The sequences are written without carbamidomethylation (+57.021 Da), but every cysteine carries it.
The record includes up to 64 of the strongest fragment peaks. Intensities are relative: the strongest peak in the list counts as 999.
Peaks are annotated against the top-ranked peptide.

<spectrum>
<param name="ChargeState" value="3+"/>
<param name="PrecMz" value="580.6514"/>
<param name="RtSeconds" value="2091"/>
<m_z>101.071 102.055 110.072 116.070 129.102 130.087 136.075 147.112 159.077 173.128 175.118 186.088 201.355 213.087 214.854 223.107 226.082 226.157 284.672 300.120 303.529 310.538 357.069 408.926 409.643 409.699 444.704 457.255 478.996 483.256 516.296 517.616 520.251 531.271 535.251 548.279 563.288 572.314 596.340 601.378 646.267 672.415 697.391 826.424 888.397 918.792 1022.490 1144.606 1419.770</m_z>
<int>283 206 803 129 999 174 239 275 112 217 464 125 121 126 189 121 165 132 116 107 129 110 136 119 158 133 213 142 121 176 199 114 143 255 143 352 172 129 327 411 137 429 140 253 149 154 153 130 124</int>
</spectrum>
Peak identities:
y1 147.11
y5 601.38
y6 672.42
y10 1144.61
b2 226.16
b5 483.26
b6 596.34
b7 697.39
b8 826.42
y1-H2O 129.10
y1-NH3 130.09
Imm-Q 101.07
Imm-E 102.06
Putative peptide: KPEGAITENQANAIRK 99%
Modified residues: none
Mass error: -0.1 ppm
Matched intensity: 38%
Backbone bonds with an ion: 8 of 15
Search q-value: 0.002
Source protein: COMM domain-containing protein 1 (DPMN_101748, A0A9D4LJI4)

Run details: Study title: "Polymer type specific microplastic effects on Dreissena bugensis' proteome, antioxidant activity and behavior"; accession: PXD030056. The specimen is from Dreissena rostriformis bugensis. Quagga mussels (Dreissena bugensis) were exposed for nine days to microplastic particles of polyamide, polyethylene terephthalate, polystyrene or polylactic acid, or to ground mussel shell as a natural particle control. Behaviour, antioxidant enzyme activity and the digestive gland proteome were compared between exposure groups. Conditions of this sample: material: digestive gland. Proteins were proteolysed with trypsin. These spectra were measured on Q Exactive HF-X.